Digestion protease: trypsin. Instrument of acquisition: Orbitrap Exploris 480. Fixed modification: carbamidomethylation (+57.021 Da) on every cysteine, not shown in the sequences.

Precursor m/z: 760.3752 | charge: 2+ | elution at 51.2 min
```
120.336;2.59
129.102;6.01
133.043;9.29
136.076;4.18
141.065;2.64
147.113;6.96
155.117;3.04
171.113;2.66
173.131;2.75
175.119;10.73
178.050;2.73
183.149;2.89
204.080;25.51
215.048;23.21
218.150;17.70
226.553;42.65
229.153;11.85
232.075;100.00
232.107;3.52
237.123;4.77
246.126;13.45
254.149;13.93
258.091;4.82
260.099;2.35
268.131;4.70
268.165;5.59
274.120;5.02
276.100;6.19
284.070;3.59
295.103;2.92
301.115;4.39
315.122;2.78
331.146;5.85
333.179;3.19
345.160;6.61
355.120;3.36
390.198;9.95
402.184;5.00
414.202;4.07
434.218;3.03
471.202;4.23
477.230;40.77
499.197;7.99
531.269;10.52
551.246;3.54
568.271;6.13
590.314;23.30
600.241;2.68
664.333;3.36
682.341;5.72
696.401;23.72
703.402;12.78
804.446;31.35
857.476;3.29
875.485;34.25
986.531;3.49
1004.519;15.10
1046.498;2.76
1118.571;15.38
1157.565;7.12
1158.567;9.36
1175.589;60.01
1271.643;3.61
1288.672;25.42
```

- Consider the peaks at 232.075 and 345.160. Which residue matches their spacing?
  Observed 113.085, residue mass 113.084, matched to leucine or isoleucine (L/I).

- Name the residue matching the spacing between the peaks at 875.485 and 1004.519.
  Gap of 129.034 observed, consistent with residue mass 129.043 for glutamate (E).

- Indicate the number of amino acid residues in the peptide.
  15 residues.

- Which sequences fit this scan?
  ACIGNEATLISGDAK [0.99]

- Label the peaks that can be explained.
    129.102 y1-H2O
  133.043 imm. C(cam)
  147.113 y1
  171.113 int IG
  204.080 a2
  218.150 y2
  232.075 b2
  246.126 int CI-CO
  274.120 int CI
  301.115 int GNE
  331.146 int CIG
  333.179 y3
  345.160 b3
  390.198 y4
  402.184 b4
  477.230 y5
  499.197 b5-NH3
  590.314 y6
  703.402 y7
  804.446 y8
  857.476 y9-H2O
  875.485 y9
  1004.519 y10
  1118.571 y11
  1158.567 y12-NH3
  1175.589 y12
  1271.643 y13-NH3
  1288.672 y13